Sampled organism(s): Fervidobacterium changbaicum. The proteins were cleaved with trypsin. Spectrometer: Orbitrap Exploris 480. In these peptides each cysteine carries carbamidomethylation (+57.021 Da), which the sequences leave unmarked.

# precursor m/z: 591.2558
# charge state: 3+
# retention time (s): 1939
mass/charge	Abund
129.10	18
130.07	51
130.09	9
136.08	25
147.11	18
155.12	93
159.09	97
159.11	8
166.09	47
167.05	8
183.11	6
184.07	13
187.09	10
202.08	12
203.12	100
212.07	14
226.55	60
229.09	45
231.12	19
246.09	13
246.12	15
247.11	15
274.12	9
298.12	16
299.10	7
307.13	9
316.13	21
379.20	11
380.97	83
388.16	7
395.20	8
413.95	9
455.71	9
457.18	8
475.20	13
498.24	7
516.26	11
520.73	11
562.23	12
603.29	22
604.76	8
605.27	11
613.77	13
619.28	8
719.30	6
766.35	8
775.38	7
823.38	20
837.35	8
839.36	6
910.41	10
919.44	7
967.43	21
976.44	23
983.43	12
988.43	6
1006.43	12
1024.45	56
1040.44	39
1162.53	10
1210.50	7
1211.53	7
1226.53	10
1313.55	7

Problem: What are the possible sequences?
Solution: VM(+15.99)NNSWGGSGYSHTMK
Chance of being right: 90%
Close rivals: VMNNSW(+15.99)GGSGYSHTMK - 10%
Positional isomers that this scan does not fully resolve.

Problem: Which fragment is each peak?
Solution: 129.10 -> y1-H2O | 130.09 -> y1-NH3 | 136.08 -> imm Y | 147.11 -> y1 | 159.09 -> imm W | 183.11 -> b2-CH4SO | 184.07 -> GGS-H2O internal | 202.08 -> GGS internal | 247.11 -> b2 | 298.12 -> NNS-H2O internal | 316.13 -> NNS internal | 379.20 -> y3 | 388.16 -> NSW internal | 455.71 -> y8 2+ | 516.26 -> y4 | 562.23 -> b5 | 603.29 -> y5 | 766.35 -> y6 | 823.38 -> y7 | 910.41 -> y8 | 967.43 -> y9 | 1024.45 -> y10

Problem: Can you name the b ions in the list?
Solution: b2 and b5.

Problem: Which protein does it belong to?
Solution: Peptidase S8 (CBS1_04240, A0ABX5QRB4), residues 286 to 301.

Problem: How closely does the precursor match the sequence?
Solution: The theoretical m/z is 591.2557, which gives an error of +0.1 ppm.